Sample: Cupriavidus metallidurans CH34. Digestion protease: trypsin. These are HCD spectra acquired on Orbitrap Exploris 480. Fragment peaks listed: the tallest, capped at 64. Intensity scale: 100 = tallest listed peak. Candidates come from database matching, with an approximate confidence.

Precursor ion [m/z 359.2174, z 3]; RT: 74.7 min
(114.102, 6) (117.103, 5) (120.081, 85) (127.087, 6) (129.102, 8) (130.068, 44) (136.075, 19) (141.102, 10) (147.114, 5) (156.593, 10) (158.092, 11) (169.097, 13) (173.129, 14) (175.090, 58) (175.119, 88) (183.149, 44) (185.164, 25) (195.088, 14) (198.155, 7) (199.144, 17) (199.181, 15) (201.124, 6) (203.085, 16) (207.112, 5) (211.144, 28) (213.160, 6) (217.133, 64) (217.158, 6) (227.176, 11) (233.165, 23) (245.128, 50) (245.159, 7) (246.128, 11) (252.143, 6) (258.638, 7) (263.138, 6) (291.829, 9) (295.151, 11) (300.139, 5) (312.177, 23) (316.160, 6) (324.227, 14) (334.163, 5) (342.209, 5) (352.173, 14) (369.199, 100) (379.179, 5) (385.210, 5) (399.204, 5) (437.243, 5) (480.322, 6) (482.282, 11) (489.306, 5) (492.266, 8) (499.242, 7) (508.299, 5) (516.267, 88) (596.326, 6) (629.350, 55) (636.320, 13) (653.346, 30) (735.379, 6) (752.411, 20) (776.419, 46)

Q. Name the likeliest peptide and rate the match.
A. PLLVGNIGHR - near certain, 99%

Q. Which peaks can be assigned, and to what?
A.
- y3, 369.199
- y1, 175.119
- a2, 183.149
- y6, 653.346
- b2, 211.144
- y2, 312.177
- y7, 752.411
- b3, 324.227
- y3-17, 352.173
- y6-17, 636.320
- y4, 482.282
- y1-17, 158.092
- y2-17, 295.151
- y2^2, 156.593
- y5, 596.326